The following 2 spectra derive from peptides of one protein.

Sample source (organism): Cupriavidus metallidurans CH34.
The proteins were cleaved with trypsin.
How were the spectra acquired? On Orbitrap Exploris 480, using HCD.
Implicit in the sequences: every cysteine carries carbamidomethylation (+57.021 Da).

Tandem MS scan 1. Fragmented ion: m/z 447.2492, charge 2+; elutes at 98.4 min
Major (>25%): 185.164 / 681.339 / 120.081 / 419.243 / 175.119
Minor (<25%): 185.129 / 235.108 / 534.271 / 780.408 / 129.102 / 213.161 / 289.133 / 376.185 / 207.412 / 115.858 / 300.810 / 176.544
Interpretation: LVFDLMR
Posterior probability: 99%
Ion assignments:
120.081 immonium F
175.119 y1+
185.164 a2+
213.161 b2+
289.133 y2-NH3+
376.185 internal FDL
419.243 y3+
534.271 y4+
681.339 y5+
780.408 y6+

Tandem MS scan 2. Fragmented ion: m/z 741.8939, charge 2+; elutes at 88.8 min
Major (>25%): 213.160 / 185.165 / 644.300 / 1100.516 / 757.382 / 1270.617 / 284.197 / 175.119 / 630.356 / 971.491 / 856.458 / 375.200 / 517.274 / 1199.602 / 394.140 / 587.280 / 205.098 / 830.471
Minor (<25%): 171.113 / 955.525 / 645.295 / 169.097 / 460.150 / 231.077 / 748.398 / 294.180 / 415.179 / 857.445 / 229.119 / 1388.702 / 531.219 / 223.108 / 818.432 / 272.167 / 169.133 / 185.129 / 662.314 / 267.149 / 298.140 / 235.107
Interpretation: VIAVEDVLGPDAER
Posterior probability: 99%
Ion assignments:
171.113 internal AV
175.119 y1+
185.129 internal IA
185.165 a2+
213.160 b2+
229.119 internal VE
284.197 b3+
375.200 y3+
587.280 y5+
644.300 y6+
757.382 y7+
856.458 y8+
971.491 y9+
1100.516 y10+
1199.602 y11+
1270.617 y12+

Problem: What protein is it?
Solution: AMP-dependent synthetase and ligase putative o-succinylbenzoate-CoA ligase (Rmet_5768, Q1LB49).

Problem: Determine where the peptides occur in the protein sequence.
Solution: VIAVEDVLGPDAER (142-155), LVFDLMR (260-266).

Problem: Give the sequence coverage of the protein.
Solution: Coverage 4% (21/544 residues).